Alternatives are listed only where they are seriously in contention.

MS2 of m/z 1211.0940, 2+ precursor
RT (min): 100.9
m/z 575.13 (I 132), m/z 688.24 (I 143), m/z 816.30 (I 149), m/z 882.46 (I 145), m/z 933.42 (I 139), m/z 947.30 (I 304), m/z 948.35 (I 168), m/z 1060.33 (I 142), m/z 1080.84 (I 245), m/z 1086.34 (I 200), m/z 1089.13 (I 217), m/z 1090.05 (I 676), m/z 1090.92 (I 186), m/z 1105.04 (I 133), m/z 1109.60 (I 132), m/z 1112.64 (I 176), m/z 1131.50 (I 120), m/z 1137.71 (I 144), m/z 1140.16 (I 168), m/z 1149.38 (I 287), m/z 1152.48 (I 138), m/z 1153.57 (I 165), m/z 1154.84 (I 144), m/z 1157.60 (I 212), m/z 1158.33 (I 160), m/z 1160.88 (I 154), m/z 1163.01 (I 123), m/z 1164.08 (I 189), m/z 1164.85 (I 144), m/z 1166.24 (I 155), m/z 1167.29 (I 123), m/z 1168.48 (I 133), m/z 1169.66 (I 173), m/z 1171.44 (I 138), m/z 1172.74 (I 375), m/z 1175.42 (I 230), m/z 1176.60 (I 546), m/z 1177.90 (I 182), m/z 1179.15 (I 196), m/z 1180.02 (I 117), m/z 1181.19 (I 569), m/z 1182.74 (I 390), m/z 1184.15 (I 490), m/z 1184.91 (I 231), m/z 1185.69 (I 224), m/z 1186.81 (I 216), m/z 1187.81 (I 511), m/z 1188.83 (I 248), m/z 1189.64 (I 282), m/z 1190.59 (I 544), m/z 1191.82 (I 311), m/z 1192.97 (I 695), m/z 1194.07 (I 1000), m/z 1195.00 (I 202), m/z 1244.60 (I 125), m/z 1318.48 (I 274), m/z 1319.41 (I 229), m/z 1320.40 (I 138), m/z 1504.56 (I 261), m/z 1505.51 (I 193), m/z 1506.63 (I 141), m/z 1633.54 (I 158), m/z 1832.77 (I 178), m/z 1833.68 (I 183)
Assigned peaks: y5 575.13; y6 688.24; y7 816.30; y8 947.30; y9 1060.33; y10 1189.64; y11 1318.48; y13 1504.56; y16 1832.77; y19++ 1090.05; y10-H2O 1171.44; b10-NH3 1086.34; y8 isotope 948.35; y11 isotope 1319.41; y13 isotope 1505.51; y16 isotope 1833.68
Peptide matches:
- ENPTFSLQSVEEIMQIVEEAK (99%)
Modified residues: none; Molecular formula: C105H169N25O38S; Calculated mass: 2420.1781 Da; Precursor mass error: -1.9 ppm; Share of listed intensity explained: 23%; Cleavages seen: 10 of 20; Neutral mass: 2420.173 Da

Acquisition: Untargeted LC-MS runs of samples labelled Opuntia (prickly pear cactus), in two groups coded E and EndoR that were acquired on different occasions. Proteins were subjected to digestion with trypsin. Fragment ions were generated by CID. Fragment masses are of low resolution, good to about 0.5 m/z.